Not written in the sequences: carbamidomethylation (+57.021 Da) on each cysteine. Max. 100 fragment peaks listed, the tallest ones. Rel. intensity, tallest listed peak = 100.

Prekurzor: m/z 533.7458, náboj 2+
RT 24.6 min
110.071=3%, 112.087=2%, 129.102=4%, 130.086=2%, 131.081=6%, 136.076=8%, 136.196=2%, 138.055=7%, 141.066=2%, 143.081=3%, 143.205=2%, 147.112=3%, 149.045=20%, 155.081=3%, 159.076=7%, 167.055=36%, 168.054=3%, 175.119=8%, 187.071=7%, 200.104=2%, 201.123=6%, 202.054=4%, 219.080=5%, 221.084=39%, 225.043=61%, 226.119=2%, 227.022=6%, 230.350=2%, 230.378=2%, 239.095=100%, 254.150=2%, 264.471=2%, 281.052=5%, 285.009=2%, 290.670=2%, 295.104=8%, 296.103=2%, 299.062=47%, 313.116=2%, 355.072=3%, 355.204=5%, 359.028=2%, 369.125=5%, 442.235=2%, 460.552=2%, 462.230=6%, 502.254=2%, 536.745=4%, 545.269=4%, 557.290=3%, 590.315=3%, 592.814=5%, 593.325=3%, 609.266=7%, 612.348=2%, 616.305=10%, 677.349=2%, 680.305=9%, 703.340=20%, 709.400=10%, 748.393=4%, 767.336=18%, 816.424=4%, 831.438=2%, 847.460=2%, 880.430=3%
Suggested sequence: ADLSAM(ox)SAER (90%)
Modifications: oxidation on M6; Chemical formula: C41H71N13O18S; Calculated monoisotopic mass: 1065.4761 Da; Precursor error: +0.9 ppm; Bond coverage: 6 of 9; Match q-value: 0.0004; Source protein: Serpin B9 (SERPINB9, P50453); Organism: Homo sapiens
Annotated peaks:
- 703.340: y7-CH4SO
- 767.336: y7
- 616.305: y6-CH4SO
- 680.305: y6
- 175.119: y1
- 159.076: a2
- 609.266: y5
- 187.071: b2
- 462.230: y4
- 816.424: y8-CH4SO
- 545.269: y5-CH4SO
- 880.430: y8
- 112.087: imm. R-NH3

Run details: The sample was obtained from Homo sapiens. Experimental condition: strain: OSU-CLL; material: cells; treatment: alkyne-tagged analog 19; time: 2 h; extract: click-chemistry biotin azide streptavidin pull-down, tryptic digest. The proteins underwent trypsin digestion. The instrument in this experiment was Orbitrap Fusion Lumos; ions were fragmented by HCD.